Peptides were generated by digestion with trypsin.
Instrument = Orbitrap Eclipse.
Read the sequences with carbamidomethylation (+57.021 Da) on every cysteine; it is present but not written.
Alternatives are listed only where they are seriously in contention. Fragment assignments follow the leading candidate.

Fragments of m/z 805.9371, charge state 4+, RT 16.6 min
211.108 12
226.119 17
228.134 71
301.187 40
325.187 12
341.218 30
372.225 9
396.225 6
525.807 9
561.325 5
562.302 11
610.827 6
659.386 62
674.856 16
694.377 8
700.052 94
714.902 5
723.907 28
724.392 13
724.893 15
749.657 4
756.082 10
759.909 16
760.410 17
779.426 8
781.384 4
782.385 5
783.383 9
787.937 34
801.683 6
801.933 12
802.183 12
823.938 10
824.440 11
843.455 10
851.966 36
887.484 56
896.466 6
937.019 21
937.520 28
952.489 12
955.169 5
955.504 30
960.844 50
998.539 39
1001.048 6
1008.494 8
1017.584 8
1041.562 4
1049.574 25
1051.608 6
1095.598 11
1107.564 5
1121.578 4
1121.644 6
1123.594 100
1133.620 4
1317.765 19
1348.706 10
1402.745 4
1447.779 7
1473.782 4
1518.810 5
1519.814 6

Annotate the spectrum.
y3 at 301.187 | y4 at 372.225 | y11 2+ at 525.807 | y12 at 1121.644 | y12 2+ at 561.325 | y14 at 1317.765 | y14 2+ at 659.386 | y15 2+ at 723.907 | y16 2+ at 787.937 | y17 2+ at 851.966 | y18 2+ at 887.484 | y19 2+ at 937.019 | y20 2+ at 1001.048 | y21 2+ at 1049.574 | y21 3+ at 700.052 | y23 2+ at 1133.620 | y23 3+ at 756.082 | y28 3+ at 960.844 | y29 3+ at 998.539 | b2 at 228.134 | b3 at 341.218 | b8 at 955.504 | b10 at 1123.594 | b10 2+ at 562.302 | b11 2+ at 610.827 | b12 at 1348.706 | b12 2+ at 674.856 | b13 at 1447.779 | b13 2+ at 724.392 | b14 at 1518.810 | b14 2+ at 759.909 | b15 2+ at 823.938 | b17 2+ at 952.489 | y15-H2O 2+ at 714.902 | y16-NH3 2+ at 779.426 | y17-NH3 2+ at 843.455 | b2-NH3 at 211.108 | a10 at 1095.598 | precursor-NH3 4+ at 801.683 | int. PQ at 226.119 | int. PQV at 325.187 | int. APQV at 396.225 | b13 2+ isotope at 724.893 | b14 2+ isotope at 760.410 | precursor-NH3 4+ isotope at 801.933 | precursor-NH3 4+ 2nd isotope at 802.183 | b15 2+ isotope at 824.440 | y19 2+ isotope at 937.520 | b14 isotope at 1519.814

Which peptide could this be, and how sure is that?
VQLPMRTEPAPQVAQQEPVAPSRPAAVAPGK, 0.99

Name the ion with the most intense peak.
At m/z 1123.594 the ion is b10, which denotes the first 10 residues (VQLPMRTEPA), charge 1+.

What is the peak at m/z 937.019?
The ion at m/z 937.019 is y19 2+, corresponding to the last 19 residues (VAQQEPVAPSRPAAVAPGK), charge 2+.

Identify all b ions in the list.
b2, b3, b8, b10, b11, b12, b13, b14, b15 and b17.

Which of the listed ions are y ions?
y3, y4, y11, y12, y14, y15, y16, y17, y18, y19, y20, y21, y23, y28 and y29.